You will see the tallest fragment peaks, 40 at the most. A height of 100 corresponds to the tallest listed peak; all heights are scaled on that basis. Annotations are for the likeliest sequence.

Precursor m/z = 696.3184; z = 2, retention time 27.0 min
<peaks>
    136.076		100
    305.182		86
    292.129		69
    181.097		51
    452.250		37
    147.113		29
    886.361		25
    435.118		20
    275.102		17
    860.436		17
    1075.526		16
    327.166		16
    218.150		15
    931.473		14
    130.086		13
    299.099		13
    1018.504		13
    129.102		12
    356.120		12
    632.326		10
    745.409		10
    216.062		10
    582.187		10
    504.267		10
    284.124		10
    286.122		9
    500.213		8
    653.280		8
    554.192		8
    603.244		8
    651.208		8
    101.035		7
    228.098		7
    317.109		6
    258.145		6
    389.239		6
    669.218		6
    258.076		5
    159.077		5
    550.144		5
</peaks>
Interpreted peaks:
mz,ion
101.035,b1
129.102,y1-H2O
130.086,y1-NH3
147.113,y1
216.062,b2
258.145,y2-H2O
299.099,b3-H2O
317.109,b3
356.120,b4-H2O
389.239,y3
504.267,y4
632.326,y5
745.409,y6
860.436,y7
931.473,y8
1018.504,y9
1075.526,y10
Call: (carb)-GDTGSADIQDLEK [85%]; alternatively anything else [15%]
Mods: carbamylation on the N-terminus
Calculated mass: 1390.6212 Da
Error: +0.7 ppm
Cleavages seen: 11 of 12
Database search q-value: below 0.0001
Source protein: Signal recognition particle receptor subunit beta (Srprb, P47758)
Species: Mus musculus
Order taken from the database: L11-E12

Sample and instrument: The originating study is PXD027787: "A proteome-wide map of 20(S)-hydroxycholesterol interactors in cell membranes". Species: Mus musculus. Sample conditions: strain: NIH3T3; material: cell lysate; extract: biotinylated 20(S)-hydroxycholesterol probe pulldown. The proteins had been digested by trypsin. Fragmentation method: HCD.